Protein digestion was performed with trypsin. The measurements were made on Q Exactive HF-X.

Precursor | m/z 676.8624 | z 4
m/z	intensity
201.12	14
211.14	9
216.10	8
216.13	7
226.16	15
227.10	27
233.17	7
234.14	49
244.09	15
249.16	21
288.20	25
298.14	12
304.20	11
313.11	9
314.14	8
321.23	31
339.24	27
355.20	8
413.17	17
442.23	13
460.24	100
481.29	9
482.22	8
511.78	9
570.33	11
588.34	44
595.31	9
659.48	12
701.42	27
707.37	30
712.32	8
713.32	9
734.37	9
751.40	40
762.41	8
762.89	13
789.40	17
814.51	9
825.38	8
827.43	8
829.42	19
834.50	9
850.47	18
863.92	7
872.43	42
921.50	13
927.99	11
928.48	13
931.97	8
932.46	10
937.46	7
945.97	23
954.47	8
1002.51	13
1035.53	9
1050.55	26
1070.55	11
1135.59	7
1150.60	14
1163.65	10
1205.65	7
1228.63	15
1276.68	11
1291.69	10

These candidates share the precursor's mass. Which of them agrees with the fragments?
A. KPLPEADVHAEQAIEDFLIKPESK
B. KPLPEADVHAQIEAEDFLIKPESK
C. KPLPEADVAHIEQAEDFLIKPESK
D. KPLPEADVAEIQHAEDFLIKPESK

Option D, KPLPEADVAEIQHAEDFLIKPESK. A count of matched b and y ions gives 15 for A, 16 for B, 18 for C and 22 for D.

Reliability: very high
Matched peaks: y(4) = 460.24, y(5) = 588.34, b(16) 2+ = 872.43, b(7) = 751.40, b(3)-H2O = 321.23, y(12) 2+ = 707.37, b(3) = 339.24, y(6) = 701.42, b(10) = 1050.55, b(17) 2+ = 945.97, b(8) = 850.47, y(21) 3+ = 789.40, PEAD internal = 413.17, b(18) 2+ = 1002.51, y(13)-NH3 2+ = 762.89, y(4)-H2O = 442.23, b(9) = 921.50, PEA internal = 298.14, y(16) 2+ = 927.99, y(11) = 1276.68, y(19) 2+ = 1070.55, y(5)-H2O = 570.33, b(12) = 1291.69, b(11) = 1163.65, b(7)-NH3 = 734.37, y(7) = 814.51, y(8) 2+ = 481.29, y(15) 3+ = 595.31, KPE internal = 355.20, b(17)-NH3 2+ = 937.46, b(16)-NH3 2+ = 863.92, y(10) = 1205.65